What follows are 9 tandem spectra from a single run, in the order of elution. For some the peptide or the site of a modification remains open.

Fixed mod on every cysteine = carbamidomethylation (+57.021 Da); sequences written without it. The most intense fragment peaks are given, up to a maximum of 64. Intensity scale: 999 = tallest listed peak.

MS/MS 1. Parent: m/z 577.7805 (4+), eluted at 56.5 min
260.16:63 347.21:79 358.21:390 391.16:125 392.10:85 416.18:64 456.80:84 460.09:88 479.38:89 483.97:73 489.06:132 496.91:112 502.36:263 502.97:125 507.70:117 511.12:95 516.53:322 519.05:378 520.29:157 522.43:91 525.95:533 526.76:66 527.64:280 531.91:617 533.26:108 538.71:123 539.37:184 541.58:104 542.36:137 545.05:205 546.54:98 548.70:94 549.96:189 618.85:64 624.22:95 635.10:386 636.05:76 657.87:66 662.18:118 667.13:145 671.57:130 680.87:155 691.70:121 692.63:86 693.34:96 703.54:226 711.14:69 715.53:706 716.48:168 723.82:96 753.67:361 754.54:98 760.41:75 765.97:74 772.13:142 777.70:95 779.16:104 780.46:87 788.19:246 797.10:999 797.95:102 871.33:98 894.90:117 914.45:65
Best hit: FLEEKDKTQEQESPVQEDK via the M+1 peak - tentative; alternatively FLEEKDKTQEQESPVQ(+0.98)EDK - speculative
Measured neutral mass: 2307.093 Da (M+1 peak)
Assigned peaks for the first candidate: {"797.10": "b13^2", "715.53": "y6", "531.91": "b13^3", "358.21": "y6^2", "519.05": "y4 or b4", "753.67": "b12^2", "716.48": "y6+i", "391.16": "y3", "894.90": "y15^2 or b15^2", "914.45": "y8-NH3"}

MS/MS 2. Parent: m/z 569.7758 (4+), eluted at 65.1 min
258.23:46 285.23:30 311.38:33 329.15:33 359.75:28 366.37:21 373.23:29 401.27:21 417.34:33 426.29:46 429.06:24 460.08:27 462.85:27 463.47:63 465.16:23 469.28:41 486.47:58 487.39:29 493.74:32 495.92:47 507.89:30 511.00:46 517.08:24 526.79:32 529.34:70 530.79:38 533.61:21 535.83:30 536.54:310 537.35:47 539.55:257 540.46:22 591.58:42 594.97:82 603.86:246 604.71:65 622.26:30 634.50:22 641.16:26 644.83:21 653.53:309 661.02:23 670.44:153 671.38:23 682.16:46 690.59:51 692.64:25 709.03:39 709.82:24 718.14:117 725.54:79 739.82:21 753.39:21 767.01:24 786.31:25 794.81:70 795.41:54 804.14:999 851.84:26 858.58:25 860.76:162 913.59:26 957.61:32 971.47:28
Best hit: KEDIAIN(+0.98)GEVEGKEEEQETK - good
Molecular formula: C94H154N24O41
Measured neutral mass: 2275.074 Da
Assigned peaks: {"804.14": "y14^2", "653.53": "y11^2", "539.55": "y9^2", "603.86": "y10^2", "860.76": "y15^2", "670.44": "b6", "718.14": "y12^2", "594.97": "y10-H2O^2", "258.23": "b2", "373.23": "b3", "971.47": "b9", "671.38": "b6+i", "634.50": "y5"}

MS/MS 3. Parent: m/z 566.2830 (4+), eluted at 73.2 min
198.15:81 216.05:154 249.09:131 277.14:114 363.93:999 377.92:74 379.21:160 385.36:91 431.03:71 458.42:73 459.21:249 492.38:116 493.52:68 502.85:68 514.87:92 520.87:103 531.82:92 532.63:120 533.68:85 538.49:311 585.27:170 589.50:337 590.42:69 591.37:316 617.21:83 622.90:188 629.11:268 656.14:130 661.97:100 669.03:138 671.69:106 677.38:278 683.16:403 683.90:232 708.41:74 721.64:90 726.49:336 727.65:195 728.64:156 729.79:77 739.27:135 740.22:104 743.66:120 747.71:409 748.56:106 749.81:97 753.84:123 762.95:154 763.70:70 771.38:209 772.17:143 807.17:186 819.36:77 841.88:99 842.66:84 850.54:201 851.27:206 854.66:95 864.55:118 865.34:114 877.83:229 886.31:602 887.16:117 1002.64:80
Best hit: SKYLASASTM(+15.99)DHAR(+0.98)HGFLPR - good
Molecular formula: C98H152N30O30S
Measured neutral mass: 2261.103 Da
Assigned peaks: {"363.93": "y6^2", "886.31": "y16^2", "683.16": "y18^3", "589.50": "y5", "726.49": "y6", "591.37": "y16^3", "538.49": "y14^3", "771.38": "y13^2", "850.54": "y15^2", "727.65": "y6+i", "807.17": "y14^2", "379.21": "b3", "216.05": "b2", "492.38": "b4", "514.87": "y13^3", "385.36": "y3", "198.15": "b2-H2O", "708.41": "y6-H2O", "590.42": "y5+i"}

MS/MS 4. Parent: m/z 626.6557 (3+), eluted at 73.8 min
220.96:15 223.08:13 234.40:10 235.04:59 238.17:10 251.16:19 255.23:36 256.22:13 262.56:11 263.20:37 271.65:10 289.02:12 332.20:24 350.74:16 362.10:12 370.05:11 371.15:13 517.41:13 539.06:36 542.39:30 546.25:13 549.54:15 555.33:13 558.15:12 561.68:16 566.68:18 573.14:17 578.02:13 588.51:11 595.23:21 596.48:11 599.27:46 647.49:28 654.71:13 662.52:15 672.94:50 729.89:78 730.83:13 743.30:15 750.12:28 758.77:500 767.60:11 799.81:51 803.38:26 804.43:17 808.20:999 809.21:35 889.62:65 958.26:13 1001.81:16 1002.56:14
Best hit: VYVGNLGNNGNKTELER via the M+1 peak - fair; alternatively VYVGNLGNN(+0.98)GNKTELER - speculative
Measured neutral mass: 1876.945 Da (M+1 peak)
Assigned peaks for the first candidate: {"808.20": "y15^2", "758.77": "y14^2", "729.89": "y13^2", "672.94": "y12^2", "263.20": "b2", "539.06": "y15^3", "647.49": "y5"}

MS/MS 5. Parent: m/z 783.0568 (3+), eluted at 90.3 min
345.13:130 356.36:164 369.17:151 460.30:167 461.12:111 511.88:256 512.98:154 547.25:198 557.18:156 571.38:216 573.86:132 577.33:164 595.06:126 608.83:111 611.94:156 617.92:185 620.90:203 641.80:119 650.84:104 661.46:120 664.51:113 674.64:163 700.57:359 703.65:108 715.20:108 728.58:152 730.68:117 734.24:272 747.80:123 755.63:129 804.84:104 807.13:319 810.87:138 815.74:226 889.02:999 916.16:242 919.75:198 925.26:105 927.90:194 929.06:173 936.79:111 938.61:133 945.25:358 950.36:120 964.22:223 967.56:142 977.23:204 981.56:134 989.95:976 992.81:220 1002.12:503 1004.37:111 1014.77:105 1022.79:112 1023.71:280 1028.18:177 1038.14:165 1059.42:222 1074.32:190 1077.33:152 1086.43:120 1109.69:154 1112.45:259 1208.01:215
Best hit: LCALLYGDAEKPAESSGSQPPR via the M+1 peak - firm
Molecular formula: C100H160N28O35S
Measured neutral mass: 2346.149 Da (M+1 peak)
Assigned peaks: {"989.95": "b19^2", "945.25": "y18^2", "807.13": "y16^2", "734.24": "b6", "1112.45": "y11", "571.38": "b5", "620.90": "y12^2", "617.92": "b11^2", "1038.14": "b20^2", "369.17": "y3", "345.13": "b3", "1086.43": "b21^2"}

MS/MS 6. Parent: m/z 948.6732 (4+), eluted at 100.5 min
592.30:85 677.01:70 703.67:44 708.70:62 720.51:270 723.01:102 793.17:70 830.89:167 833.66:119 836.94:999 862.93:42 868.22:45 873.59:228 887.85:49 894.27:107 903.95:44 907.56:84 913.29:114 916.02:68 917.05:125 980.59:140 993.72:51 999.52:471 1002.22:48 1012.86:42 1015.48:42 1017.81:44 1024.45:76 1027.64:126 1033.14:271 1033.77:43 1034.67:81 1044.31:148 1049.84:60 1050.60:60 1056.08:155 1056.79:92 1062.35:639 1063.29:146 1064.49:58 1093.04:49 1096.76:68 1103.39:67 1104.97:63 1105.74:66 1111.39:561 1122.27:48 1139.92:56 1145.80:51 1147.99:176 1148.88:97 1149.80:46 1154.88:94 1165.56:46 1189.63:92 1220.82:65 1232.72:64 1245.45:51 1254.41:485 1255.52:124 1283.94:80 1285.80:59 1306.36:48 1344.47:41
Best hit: MSLEFSTGDSTQPN(+0.98)GGLSHTGTPKPAGAPMDQPCCR via the M+1 peak - tentative
Measured neutral mass: 3790.664 Da (M+1 peak)
Assigned peaks: {"1254.41": "y24^2", "999.52": "y29^3", "1033.14": "y30^3", "720.51": "y5", "1147.99": "y22^2", "592.30": "y4", "1034.67": "y19^2"}

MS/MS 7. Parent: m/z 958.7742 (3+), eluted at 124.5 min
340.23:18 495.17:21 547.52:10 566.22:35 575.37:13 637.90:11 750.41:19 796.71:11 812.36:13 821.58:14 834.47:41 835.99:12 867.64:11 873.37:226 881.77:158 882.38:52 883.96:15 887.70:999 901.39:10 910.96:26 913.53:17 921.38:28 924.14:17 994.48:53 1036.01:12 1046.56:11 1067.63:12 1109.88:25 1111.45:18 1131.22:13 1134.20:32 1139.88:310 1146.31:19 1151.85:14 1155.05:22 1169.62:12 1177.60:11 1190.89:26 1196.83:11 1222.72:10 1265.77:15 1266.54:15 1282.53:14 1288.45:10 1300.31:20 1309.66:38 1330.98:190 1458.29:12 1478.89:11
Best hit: ITPGAR(+0.98)GSFSEEYKQLDEDLAACCR - tentative; alternatively ITPGARGSFSEEYKQ(+0.98)LDEDLAACCR - tentative
Measured neutral mass: 2873.301 Da
Assigned peaks for the first candidate: {"887.70": "y23^3", "1139.88": "y19^2", "1330.98": "y23^2", "881.77": "y23-H2O^3", "994.48": "y8", "566.22": "y4", "921.38": "y24^3", "1190.89": "b22^2", "1155.05": "b21^2", "495.17": "y3"}

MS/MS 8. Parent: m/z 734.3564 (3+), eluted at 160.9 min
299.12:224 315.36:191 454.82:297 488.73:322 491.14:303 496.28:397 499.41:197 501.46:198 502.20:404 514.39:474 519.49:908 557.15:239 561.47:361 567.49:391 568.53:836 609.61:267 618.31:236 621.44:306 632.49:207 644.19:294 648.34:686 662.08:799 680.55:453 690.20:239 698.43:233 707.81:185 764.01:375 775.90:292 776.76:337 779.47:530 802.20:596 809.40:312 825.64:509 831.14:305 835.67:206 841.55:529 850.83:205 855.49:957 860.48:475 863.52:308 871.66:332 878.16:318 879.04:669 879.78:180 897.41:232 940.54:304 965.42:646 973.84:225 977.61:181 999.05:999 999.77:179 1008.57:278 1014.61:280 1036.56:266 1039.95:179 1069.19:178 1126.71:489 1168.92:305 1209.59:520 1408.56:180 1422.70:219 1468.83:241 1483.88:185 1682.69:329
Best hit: SPESLPSPAVEDIVMEWEGK via the M+1 peak - good
Molecular formula: C97H150N22O34S
Measured neutral mass: 2200.047 Da (M+1 peak)
Assigned peaks: {"999.05": "b18^2", "519.49": "y4", "662.08": "b13^2", "648.34": "y5", "965.42": "b10", "779.47": "y6", "841.55": "b16^2", "1209.59": "b12", "514.39": "b5", "496.28": "b5-H2O or y8^2", "776.76": "b15^2", "1008.57": "y18^2", "609.61": "y10-H2O^2", "618.31": "y10^2", "698.43": "b7", "501.46": "y4-H2O", "315.36": "y3-H2O"}

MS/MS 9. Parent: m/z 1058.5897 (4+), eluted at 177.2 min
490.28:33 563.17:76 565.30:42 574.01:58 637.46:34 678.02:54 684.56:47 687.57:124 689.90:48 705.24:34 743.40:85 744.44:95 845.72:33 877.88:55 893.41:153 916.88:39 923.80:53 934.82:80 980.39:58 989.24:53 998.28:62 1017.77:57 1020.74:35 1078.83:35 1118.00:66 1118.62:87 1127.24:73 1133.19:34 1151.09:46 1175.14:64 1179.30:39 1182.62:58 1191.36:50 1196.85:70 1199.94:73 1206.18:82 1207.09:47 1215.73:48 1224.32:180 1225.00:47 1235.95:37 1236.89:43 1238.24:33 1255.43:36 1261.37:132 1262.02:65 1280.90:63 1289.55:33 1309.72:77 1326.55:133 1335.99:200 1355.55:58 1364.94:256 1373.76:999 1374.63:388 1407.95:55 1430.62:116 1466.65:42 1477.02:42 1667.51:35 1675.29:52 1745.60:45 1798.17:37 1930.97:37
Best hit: LLSHSLLVTLASHLPSDFTPAVHASLDKFLAN(+0.98)VSTVLTSK - tentative
Measured neutral mass: 4230.330 Da
Assigned peaks: {"1373.76": "y26^2", "1364.94": "y26-H2O^2", "1335.99": "y38^3", "1224.32": "y23^2", "893.41": "b17^2", "1261.37": "y36^3", "1430.62": "y27^2", "743.40": "b14^2", "1280.90": "y12", "1020.74": "y10"}

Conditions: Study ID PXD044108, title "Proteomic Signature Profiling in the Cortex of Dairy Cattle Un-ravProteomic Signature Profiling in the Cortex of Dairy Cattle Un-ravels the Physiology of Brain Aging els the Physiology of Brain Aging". The sample originates from Bos taurus. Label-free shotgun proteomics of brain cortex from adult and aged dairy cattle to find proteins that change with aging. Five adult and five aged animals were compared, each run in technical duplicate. The sample: material: brain cortex; health: healthy; treatment: adult (7-12 years). The digestion used trypsin. The fragmentation method was CID, and the measurements were made on LTQ Orbitrap. Fragment masses are of low resolution, good to about 0.5 m/z.